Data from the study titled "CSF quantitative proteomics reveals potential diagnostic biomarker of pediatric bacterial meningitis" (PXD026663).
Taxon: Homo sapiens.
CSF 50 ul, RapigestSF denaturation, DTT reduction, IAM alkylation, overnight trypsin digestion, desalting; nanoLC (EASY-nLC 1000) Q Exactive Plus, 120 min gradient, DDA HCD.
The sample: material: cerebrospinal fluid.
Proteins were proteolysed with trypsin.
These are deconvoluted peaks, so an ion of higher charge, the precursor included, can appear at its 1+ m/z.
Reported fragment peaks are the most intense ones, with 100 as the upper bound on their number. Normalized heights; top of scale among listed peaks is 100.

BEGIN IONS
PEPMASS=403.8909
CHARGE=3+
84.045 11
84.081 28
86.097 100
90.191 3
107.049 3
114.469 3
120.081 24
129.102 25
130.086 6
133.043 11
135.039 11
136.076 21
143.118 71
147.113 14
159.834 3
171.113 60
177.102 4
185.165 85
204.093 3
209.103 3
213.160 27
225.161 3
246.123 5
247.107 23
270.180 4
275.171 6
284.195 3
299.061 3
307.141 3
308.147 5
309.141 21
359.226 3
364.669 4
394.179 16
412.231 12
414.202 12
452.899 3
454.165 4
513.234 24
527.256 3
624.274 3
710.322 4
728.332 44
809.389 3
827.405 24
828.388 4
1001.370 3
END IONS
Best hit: VAVIVSNDHAGK, confident
Modified residues: none; Matched intensity: 72%; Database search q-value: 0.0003; From protein: IgGFc-binding protein (FCGBP, Q9Y6R7); Residues: 5356-5367; Observed mass: 1208.651 Da
Peak assignments:
m/z 84.081: immonium K-NH3
m/z 86.097: immonium L/I
m/z 129.102: y1-H2O
m/z 130.086: y1-NH3
m/z 143.118: a2
m/z 147.113: y1
m/z 171.113: b2
m/z 185.165: internal VI-CO
m/z 209.103: internal HA
m/z 213.160: internal VI
m/z 270.180: b3
m/z 275.171: y3
m/z 284.195: internal AVI
m/z 364.669: y7 2+
m/z 412.231: y4
m/z 414.202: y8 2+
m/z 454.165: internal SNDH
m/z 527.256: y5
m/z 624.274: y6-NH3
m/z 710.322: y7-H2O
m/z 728.332: y7
m/z 809.389: y8-H2O
m/z 827.405: y8